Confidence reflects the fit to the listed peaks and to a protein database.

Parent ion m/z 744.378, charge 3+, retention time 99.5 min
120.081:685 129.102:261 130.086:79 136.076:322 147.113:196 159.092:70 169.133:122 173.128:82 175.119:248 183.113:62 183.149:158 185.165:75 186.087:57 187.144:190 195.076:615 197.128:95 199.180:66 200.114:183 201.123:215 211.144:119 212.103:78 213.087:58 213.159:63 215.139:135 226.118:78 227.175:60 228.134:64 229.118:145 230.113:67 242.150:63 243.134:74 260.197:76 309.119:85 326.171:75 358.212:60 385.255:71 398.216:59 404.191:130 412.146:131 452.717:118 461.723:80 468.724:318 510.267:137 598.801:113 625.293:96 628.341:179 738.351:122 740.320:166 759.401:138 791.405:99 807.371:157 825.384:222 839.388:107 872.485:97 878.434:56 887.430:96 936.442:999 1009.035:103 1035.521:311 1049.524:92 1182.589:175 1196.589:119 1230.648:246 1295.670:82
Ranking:
  (carb)-RPTPQDSPIFLPVDDTSFR: 0.80
Peak assignments:
120.081 imm(F)
169.133 int(PV-CO)
175.119 y1
183.149 int(PI-CO)
197.128 int(PV)
200.114 b1
211.144 int(PI)
226.118 int(PQ)
358.212 int(PIF)
398.216 b3
404.191 b7-H2O^2
452.717 b8-H2O^2
461.723 b8^2
468.724 y8^2
510.267 y4
598.801 y10^2
625.293 y5
738.351 b6
740.320 y6
807.371 b7-H2O
825.384 b7
839.388 y7
936.442 y8
1035.521 b9
1049.524 y9
1182.589 b10
1196.589 y10
1295.670 b11

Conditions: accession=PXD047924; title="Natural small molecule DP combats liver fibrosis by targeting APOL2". organism=Homo sapiens. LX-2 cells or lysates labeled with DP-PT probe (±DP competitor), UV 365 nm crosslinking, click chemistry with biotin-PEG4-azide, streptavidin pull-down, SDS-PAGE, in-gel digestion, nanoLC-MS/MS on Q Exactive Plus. Conditions of this sample: strain: LX-2; material: hepatic stellate cell lysate (in vitro labeling); comparison: 10 µM DP-PT probe versus 10 µM DP-PT probe plus 50 µM DP. Protein cleavage by trypsin. Tandem mass spectra were obtained by HCD.